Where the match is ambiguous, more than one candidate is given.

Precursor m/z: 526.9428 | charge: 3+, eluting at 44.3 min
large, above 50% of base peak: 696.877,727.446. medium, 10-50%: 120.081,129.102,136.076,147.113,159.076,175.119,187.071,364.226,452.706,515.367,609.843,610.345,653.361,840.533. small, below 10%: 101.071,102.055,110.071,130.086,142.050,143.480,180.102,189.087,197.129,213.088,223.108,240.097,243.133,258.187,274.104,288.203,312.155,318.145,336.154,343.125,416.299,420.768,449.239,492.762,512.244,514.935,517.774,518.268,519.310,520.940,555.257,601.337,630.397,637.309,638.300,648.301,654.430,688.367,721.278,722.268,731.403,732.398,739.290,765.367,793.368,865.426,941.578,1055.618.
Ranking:
* N[Deamidated]ASSYNTLPDVKLR - 99%
Modifications: deamidation on N1
Elemental formula: C68H111N19O24
Explained intensity: 70%
Bonds covered: 13 of 13
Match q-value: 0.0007
Species: Caenorhabditis elegans
Neutral mass: 1577.807 Da
Stretches of unproven order: none
What each peak is:
136.076  immonium Y
159.076  a(2)+
175.119  y(1)+
187.071  b(2)+
213.088  int PD
258.187  y(4)++
274.104  b(3)+
288.203  y(2)+
312.155  int PDV
343.125  b(4)-H2O+
364.226  y(6)++
416.299  y(3)+
420.768  y(7)++
515.367  y(4)+
519.310  y(9)-H2O++
520.940  p-H2O+++
601.337  y(10)-NH3++
609.843  y(10)++
610.345  y(10)++ isotope
630.397  y(5)+
637.309  b(12)-H2O++
653.361  y(11)++
688.367  y(12)-NH3++
696.877  y(12)++
721.278  b(7)-H2O+
722.268  b(7)-NH3+
727.446  y(6)+
732.398  y(13)++
739.290  b(7)+
840.533  y(7)+
941.578  y(8)+
1055.618  y(9)+

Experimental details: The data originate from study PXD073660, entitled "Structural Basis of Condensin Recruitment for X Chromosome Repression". Derived from Caenorhabditis elegans. Conditions of this sample: treatment: BS3 cross-linking; dose: 0.5 mM BS3; extract: in-gel trypsin digest of cross-linked bands. Enzymatic digestion was performed using trypsin. Instrument used: Orbitrap Ascend.